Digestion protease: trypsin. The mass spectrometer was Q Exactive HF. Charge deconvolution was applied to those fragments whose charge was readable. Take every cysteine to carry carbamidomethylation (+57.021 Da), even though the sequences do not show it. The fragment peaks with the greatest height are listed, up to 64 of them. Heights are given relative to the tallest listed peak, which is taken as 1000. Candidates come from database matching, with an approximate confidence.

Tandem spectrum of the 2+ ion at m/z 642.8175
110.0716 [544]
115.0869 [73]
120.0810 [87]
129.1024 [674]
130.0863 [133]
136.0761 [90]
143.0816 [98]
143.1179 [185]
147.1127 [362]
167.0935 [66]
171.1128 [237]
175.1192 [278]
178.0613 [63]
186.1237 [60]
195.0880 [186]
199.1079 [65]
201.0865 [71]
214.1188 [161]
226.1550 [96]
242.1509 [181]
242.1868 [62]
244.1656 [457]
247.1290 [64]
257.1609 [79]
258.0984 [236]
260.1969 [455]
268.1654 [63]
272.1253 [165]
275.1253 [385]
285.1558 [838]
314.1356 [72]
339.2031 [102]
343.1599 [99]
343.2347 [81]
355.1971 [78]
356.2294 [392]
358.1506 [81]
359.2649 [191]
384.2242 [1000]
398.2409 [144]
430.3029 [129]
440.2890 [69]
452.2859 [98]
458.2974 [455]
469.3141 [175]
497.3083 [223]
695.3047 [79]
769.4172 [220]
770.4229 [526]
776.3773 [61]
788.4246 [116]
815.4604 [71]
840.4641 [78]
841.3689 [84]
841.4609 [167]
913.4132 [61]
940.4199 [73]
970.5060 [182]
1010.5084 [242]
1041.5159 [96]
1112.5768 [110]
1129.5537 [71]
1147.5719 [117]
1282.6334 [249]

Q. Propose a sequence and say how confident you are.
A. HHSFWFAQPK
ID confidence: 0.99

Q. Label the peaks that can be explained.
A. 129.1024 [y1-H2O]; 110.0716 [imm. H]; 244.1656 [y2]; 275.1253 [b2]; 147.1127 [y1]; 1010.5084 [y8]; 130.0863 [y1-NH3]; 1147.5719 [y9]; 226.1550 [y2-H2O]; 120.0810 [imm. F]; 695.3047 [b5]; 355.1971 [y3-NH3]; 1129.5537 [y9-H2O]; 247.1290 [a2]; 913.4132 [b7]